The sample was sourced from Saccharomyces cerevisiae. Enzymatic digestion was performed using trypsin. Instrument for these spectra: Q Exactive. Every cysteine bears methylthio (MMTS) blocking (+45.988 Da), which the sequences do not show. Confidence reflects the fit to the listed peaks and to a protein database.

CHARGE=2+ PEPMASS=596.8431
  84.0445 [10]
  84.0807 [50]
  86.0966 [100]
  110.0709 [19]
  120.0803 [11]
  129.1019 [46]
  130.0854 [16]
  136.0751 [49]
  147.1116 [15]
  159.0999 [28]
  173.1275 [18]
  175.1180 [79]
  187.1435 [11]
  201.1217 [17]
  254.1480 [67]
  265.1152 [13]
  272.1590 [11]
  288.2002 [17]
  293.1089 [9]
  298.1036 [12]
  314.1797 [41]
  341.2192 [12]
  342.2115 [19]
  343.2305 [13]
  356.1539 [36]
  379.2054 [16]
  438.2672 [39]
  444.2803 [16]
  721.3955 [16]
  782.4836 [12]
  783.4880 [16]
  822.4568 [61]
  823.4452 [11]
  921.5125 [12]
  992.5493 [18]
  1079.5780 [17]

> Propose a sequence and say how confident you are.
ISAVTATSTTIK - 0.99

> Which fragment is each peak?
mz,ion
84.0807,imm(K-NH3)
86.0966,imm(L/I)
129.1019,y1-H2O
130.0854,y1-NH3
147.1116,y1
173.1275,a2
201.1217,b2
254.1480,b3-H2O
272.1590,b3
343.2305,y3-H2O
444.2803,y4-H2O
721.3955,y7
822.4568,y8
921.5125,y9
992.5493,y10
1079.5780,y11

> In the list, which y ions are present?
y1, y7, y8, y9, y10 and y11.

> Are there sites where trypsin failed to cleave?
There are none.

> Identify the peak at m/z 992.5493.
At m/z 992.5493 the ion is y10, which denotes the last 10 residues (AVTATSTTIK), charge 1+.